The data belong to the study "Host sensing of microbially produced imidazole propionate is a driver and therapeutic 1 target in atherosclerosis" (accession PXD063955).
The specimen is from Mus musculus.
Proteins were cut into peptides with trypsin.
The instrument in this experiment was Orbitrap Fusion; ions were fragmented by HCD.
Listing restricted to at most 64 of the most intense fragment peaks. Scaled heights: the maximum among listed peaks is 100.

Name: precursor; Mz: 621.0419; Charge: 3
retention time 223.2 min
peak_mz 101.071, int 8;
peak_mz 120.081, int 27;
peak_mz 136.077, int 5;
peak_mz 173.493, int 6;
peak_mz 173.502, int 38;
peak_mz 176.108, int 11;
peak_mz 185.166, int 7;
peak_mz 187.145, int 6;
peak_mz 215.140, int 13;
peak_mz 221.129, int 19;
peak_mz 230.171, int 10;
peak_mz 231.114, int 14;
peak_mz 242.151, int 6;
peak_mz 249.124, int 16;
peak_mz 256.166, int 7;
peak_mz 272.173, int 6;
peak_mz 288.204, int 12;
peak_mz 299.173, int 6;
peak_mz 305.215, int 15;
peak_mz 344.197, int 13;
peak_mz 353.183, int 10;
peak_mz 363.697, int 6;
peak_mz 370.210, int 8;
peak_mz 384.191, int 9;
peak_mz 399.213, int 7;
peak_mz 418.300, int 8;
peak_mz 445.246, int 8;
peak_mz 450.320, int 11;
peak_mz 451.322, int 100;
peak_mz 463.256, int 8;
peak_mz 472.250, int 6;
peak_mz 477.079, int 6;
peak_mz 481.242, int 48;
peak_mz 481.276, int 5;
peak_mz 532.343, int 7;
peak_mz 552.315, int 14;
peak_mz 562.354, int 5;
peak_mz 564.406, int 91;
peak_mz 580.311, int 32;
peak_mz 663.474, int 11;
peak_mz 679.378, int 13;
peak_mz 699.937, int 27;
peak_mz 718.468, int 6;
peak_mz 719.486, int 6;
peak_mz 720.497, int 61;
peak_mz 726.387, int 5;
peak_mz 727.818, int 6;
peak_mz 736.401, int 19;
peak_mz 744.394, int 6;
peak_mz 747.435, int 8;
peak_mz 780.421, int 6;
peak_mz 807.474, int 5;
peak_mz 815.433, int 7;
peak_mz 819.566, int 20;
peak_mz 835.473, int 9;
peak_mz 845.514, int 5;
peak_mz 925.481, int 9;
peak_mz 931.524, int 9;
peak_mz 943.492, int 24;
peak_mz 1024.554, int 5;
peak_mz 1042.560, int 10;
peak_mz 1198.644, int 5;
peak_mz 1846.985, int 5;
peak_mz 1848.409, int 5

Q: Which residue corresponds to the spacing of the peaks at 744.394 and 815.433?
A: Gap: 71.039 | Match: alanine (A) | Residue mass: 71.037

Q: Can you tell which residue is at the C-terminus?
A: Residue: lysine (K).

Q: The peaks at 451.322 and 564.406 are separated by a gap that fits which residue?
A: Observed 113.084, residue mass 113.084, matched to leucine or isoleucine (L/I).

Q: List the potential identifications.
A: FTITPPSAQVVGVLK[+304.2071] (99%)

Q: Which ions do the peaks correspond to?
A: {"101.071": "immonium Q", "120.081": "immonium F", "187.145": "int TI-28", "215.140": "int TI", "221.129": "a2", "231.114": "b2-18", "249.124": "b2", "256.166": "int VVG", "299.173": "int AQV", "305.215": "intact tag", "344.197": "b3-18", "353.183": "int PPSA", "384.191": "int PSAQ", "445.246": "b4-18", "451.322": "y1", "463.256": "b4", "481.242": "int PPSAQ", "564.406": "y2", "580.311": "int PPSAQV", "663.474": "y3", "699.937": "y11^2", "720.497": "y4", "726.387": "b7-18", "744.394": "b7", "815.433": "b8", "819.566": "y5", "925.481": "b9-18", "943.492": "b9", "1024.554": "b10-18", "1042.560": "b10", "1198.644": "b12"}